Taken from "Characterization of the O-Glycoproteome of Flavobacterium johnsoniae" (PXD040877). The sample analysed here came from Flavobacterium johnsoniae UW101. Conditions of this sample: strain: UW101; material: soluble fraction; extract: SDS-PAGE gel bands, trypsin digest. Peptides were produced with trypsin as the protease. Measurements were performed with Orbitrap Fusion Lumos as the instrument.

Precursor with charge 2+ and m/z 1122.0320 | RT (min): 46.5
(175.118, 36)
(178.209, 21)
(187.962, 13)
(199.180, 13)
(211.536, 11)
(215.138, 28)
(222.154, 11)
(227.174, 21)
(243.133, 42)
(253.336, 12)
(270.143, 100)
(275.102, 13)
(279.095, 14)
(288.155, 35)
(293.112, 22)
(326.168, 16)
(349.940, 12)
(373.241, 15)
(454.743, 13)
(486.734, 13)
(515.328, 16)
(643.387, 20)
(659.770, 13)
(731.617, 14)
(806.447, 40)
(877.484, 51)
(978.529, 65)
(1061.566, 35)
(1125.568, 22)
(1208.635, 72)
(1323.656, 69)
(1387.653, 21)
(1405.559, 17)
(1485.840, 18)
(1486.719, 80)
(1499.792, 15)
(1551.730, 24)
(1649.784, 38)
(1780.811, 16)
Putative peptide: SSLLEYYDFM(+15.99)TAYQNLLR
Confidence: 0.99
Mods: oxidation on M10 | Calculated mass: 2242.0616 Da | Precursor mass error: -5.4 ppm | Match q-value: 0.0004 | Protein: Candidate dextranase Glycoside hydrolase family 66 (Fjoh_4431, A5FBI2) | Location: 445-462 | Protein's organism: Flavobacterium johnsoniae | Measured neutral mass: 2242.049 Da | Residues the ladder does not order: S1-L3, L4-Y7, D8-F9, N15-L17
Assigned peaks: [(175.118, "y1"), (270.143, "b3-H2O"), (288.155, "b3"), (515.328, "y4"), (643.387, "y5"), (806.447, "y6"), (877.484, "y7"), (978.529, "y8"), (1061.566, "y9-CH4SO"), (1125.568, "y9"), (1208.635, "y10-CH4SO"), (1323.656, "y11-CH4SO"), (1387.653, "y11"), (1486.719, "y12-CH4SO"), (1649.784, "y13-CH4SO")]